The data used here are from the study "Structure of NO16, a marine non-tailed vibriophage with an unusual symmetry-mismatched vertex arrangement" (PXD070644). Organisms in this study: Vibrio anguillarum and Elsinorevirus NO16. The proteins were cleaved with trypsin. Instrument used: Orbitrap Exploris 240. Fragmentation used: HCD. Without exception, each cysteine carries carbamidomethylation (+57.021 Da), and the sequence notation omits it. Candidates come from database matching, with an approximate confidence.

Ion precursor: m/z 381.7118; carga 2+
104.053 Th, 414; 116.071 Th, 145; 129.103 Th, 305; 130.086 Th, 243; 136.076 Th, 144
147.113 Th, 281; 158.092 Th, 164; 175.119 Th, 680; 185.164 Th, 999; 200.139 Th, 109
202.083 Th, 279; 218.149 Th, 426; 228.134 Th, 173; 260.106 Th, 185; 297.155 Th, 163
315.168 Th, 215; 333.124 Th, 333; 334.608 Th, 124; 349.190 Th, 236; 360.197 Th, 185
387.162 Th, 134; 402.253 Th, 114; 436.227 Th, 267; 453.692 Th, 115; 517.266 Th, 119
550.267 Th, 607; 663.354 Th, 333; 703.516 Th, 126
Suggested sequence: VLNSMAK 0.99
Elemental formula: C32H59N9O10S; Calculated mass: 761.4106 Da; Intensity explained: 71%; Source protein: ParA family protein (JM40, Q83XH5); Residues: 175-181; Neutral mass: 761.409 Da; Order taken from the database: none
Ion assignments:
104.05  Imm-M
129.10  y1-H2O
130.09  y1-NH3
147.11  y1
185.16  a2
200.14  y2-H2O
202.08  int. NS
218.15  y2
228.13  int. LN
297.16  int. LNS-H2O
315.17  int. LNS
333.12  int. NSM
349.19  y3
436.23  y4
550.27  y5
663.35  y6